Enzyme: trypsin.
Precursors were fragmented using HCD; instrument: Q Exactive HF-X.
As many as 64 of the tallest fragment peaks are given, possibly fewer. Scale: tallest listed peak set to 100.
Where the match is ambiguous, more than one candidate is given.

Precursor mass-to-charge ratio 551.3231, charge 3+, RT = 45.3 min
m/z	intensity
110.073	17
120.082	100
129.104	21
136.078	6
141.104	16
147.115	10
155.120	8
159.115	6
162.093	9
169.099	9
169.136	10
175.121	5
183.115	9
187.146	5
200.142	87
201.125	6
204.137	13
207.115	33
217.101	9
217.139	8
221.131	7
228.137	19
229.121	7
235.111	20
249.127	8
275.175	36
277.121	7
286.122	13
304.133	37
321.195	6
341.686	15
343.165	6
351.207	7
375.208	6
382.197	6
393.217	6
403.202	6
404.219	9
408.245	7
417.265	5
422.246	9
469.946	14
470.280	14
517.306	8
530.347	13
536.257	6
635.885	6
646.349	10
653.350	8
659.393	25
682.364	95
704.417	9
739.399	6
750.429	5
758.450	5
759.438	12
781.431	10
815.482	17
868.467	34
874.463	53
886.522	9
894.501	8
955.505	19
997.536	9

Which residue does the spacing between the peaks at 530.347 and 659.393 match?
Spacing 129.046 -> glutamate (E), residue mass 129.043.

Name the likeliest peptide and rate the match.
LMHGLTLAGVELNRK 99%

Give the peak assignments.
| m/z | ion |
|---|---|
| 110.073 | imm. H |
| 129.104 | y1-H2O |
| 147.115 | y1 |
| 217.139 | a2 |
| 321.195 | y5-H2O++ |
| 382.197 | b3 |
| 408.245 | y7++ |
| 417.265 | y3 |
| 469.946 | y13+++ |
| 470.280 | y13+++ 13C |
| 530.347 | y4 |
| 635.885 | y12++ |
| 653.350 | b6 |
| 659.393 | y5 |
| 704.417 | y13++ |
| 815.482 | y7 |
| 886.522 | y8 |
| 894.501 | b9 |
Probable co-eluting peptide: NIDLELEAGK (2+), giving y2 204.137, b2 228.137, y3 275.175, b3 343.165, y4 404.219, y5 517.306, y6 646.349, y7 759.438, y8 874.463